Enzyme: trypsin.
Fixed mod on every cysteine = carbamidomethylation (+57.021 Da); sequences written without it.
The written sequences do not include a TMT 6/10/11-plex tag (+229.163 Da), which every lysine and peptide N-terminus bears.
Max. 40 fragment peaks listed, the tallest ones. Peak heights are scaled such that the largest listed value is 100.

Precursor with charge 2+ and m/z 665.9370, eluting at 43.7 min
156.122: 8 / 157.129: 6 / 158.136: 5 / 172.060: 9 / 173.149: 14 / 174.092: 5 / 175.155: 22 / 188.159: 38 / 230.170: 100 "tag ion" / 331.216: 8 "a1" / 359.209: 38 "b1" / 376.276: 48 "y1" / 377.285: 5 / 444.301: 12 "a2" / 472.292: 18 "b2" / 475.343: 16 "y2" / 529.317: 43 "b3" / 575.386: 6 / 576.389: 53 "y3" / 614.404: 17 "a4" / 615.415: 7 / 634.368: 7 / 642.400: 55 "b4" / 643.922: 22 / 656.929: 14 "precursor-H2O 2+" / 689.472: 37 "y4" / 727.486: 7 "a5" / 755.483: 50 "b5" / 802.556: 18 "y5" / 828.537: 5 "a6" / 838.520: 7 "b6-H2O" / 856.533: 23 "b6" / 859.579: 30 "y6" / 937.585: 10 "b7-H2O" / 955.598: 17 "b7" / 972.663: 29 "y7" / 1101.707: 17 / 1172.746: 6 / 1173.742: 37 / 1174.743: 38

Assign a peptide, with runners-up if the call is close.
ELGLITVK - 99%